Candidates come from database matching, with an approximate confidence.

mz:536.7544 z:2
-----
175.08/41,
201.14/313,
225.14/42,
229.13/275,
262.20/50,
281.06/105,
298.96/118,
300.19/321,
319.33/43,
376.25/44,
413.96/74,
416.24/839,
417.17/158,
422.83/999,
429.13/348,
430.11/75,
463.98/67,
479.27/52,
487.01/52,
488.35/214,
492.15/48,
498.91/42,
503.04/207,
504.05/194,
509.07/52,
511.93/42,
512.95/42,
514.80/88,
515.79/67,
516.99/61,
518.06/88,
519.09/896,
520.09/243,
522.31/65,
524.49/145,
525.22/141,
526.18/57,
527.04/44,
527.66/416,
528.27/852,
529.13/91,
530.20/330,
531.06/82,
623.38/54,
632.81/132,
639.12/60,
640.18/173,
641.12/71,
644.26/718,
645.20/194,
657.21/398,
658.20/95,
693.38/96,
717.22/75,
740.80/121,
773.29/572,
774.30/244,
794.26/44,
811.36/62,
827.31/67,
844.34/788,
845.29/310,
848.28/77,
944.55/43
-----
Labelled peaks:
- 175.08: y1 +R
- 262.20: y2 +S
- 416.24: y4 +PG
- 530.20: y5 +N
- 644.26: y6 +N
- 773.29: y7 +E
- 844.34: y8 +A
- 422.83: y8 2+
- 479.27: y9 2+ +L
- 229.13: b2 +DL
- 300.19: b3 +A
- 429.13: b4 +E
- 657.21: b6 +NN
- 811.36: b8 +PG
- 827.31: y8-NH3
- 525.22: b5-H2O
- 640.18: b6-NH3
- 794.26: b8-NH3
- 201.14: a2
- 527.66: parent-H2O 2+
- 417.17: y4 13C
- 430.11: b4 13C
- 531.06: y5 13C
- 641.12: b6-NH3 13C
- 645.20: y6 13C
- 658.20: b6 13C
- 774.30: y7 13C
- 845.29: y8 13C
Proposed sequence: DLAENNPGSR (0.99)
Modifications: none
Molecular formula: C42H69N15O18
Precursor error: -0.2 ppm
Matched intensity: 63%
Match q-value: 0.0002
Protein match: Chalcone synthase (KP509_37G035600, A0A8T2Q6T4)
Taxon: Ceratopteris richardii
Neutral mass: 1071.494 Da
Order taken from the database: P7-G8

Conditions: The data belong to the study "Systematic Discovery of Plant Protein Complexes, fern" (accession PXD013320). The sample comes from Ceratopteris richardii. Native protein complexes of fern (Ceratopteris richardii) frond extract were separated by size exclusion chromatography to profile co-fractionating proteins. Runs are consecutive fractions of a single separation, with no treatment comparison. Proteins were proteolysed with trypsin. Run on Orbitrap Fusion. Fragment tolerance: 0.5 m/z.